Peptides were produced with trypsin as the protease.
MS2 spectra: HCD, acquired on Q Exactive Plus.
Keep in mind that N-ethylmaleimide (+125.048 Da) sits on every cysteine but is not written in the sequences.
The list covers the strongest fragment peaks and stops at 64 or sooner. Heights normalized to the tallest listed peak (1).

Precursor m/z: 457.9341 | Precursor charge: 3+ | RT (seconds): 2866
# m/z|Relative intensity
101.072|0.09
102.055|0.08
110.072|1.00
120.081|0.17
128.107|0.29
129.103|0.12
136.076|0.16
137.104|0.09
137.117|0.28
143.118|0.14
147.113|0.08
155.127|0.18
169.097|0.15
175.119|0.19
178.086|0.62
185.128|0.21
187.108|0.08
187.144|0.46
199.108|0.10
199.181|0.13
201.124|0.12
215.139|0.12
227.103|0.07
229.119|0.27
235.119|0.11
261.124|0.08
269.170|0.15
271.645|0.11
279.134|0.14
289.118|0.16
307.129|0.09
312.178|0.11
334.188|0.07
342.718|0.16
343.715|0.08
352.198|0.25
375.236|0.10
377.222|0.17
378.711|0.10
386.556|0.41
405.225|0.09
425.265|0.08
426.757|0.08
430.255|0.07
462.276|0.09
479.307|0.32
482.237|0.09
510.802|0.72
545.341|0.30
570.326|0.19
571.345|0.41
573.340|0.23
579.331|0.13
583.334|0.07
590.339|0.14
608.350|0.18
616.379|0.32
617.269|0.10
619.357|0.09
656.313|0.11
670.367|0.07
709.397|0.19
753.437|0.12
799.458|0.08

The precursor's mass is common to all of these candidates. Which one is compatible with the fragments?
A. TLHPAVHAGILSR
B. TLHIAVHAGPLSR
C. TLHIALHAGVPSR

Option A: TLHPAVHAGILSR. How many b and y ions match? 14 for A, 6 for B and 5 for C.

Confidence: 99%
Ions assigned:
imm H: 110.072
int(PA): 169.097
y1: 175.119
a2: 187.144
int(LS): 201.124
b2: 215.139
int(HP): 235.119
b3-H2O: 334.188
b3: 352.198
y3: 375.236
y7++: 377.222
b7++: 378.711
y11+++: 386.556
b8-H2O++: 405.225
y8++: 426.757
y9++: 462.276
y10++: 510.802
y5: 545.341
y11-H2O++: 570.326
y11++: 579.331
b12-H2O++: 590.339
y6: 616.379
b6: 619.357
y7: 753.437